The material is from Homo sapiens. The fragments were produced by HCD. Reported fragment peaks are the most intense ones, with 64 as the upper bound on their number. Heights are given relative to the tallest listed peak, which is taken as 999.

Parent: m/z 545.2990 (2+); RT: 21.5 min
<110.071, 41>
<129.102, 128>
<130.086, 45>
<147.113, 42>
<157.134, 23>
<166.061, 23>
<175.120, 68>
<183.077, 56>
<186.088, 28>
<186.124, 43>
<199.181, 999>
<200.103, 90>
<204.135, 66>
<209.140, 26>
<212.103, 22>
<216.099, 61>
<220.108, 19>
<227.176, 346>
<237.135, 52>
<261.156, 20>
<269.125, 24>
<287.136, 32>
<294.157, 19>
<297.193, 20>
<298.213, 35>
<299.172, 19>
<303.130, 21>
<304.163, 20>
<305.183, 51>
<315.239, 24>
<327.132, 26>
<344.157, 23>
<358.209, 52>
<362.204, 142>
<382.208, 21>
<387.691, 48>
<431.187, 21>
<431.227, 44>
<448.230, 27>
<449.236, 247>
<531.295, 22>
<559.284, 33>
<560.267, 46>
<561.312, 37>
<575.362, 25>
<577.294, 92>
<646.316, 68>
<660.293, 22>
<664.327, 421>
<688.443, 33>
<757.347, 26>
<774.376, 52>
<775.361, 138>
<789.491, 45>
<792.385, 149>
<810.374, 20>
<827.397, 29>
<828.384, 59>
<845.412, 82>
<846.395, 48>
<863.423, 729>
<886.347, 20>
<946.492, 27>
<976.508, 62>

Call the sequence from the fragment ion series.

Charge 2+ and m/z 545.2990 put the neutral mass of the precursor at 1088.583 Da.

y ions, from the C-terminus, starting at water plus a proton (19.018):
y1 147.113: +128.095 = K
y2 204.135: +57.022 = G
y3 305.183: +101.048 = T
y4 362.204: +57.021 = G
y5 449.236: +87.032 = S
y6 577.294: +128.058 = Q
y7 664.327: +87.033 = S
y8 792.385: +128.058 = Q
y9 863.423: +71.038 = A
y10 976.508: +113.085 = L/I
Mass difference, last y ion to MH+: 113.08 = L/I

Stepping through the b ions from the N-terminus, beginning from a proton (1.007):
b2 227.176: +226.169 = possibly L/I + L/I
b3 298.213: +71.037 = A

matched_peptide = LIAQSQSGTGK; calculated_mass = 1088.583 Da. The mass differences alone cannot distinguish L from I.

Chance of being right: 99%
Fragment ions:
- y1-H2O, 129.102
- y1-NH3, 130.086
- y1, 147.113
- y2-H2O, 186.124
- a2, 199.181
- internal AQ, 200.103
- y2, 204.135
- internal QS, 216.099
- b2, 227.176
- internal AQS-H2O, 269.125
- internal AQS, 287.136
- b3, 298.213
- internal SQS, 303.130
- y3, 305.183
- internal QSQ, 344.157
- y4, 362.204
- y8-H2O²⁺, 387.691
- internal QSQS, 431.187
- y5-H2O, 431.227
- y5, 449.236
- y6-H2O, 559.284
- y6-NH3, 560.267
- y6, 577.294
- y7-H2O, 646.316
- y7, 664.327
- y8-H2O, 774.376
- y8-NH3, 775.361
- y8, 792.385
- y9-H2O, 845.412
- y9-NH3, 846.395
- y9, 863.423
- y10, 976.508